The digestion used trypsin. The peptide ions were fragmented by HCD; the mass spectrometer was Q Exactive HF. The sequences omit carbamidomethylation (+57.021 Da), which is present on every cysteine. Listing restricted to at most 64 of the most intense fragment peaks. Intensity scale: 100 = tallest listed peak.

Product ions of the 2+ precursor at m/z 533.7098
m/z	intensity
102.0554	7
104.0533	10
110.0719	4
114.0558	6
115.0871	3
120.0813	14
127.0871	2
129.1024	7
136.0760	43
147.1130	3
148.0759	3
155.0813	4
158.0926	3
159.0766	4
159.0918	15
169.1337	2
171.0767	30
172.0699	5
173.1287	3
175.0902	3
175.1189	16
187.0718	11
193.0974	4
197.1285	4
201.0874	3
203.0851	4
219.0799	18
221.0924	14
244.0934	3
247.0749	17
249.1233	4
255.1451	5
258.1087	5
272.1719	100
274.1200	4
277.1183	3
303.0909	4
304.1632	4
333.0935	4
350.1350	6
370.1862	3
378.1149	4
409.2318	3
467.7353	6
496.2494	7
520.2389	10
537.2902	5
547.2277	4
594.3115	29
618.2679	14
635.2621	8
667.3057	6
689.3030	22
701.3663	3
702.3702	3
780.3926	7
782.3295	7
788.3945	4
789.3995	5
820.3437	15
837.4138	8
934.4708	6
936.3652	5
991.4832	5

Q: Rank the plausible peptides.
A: (ac)-M(ox)GQGDESER (confidence 99%)

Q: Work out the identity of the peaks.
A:
* 219.0799 = a2
* 247.0749 = b2
* 175.1189 = y1
* 820.3437 = y7
* 104.0533 = imm M
* 520.2389 = y4
* 635.2621 = y5
* 102.0554 = imm E
* 304.1632 = y2
* 158.0926 = y1-NH3
Looks chimeric with: YGEAGEGPGWGGAHPR/3 at m/z 533.24, with b2 221.0924, y2 272.1719, b3 350.1350, y3 409.2318, y5 537.2902, y6 594.3115, y7 780.3926, y8 837.4138, y9 934.4708, y10 991.4832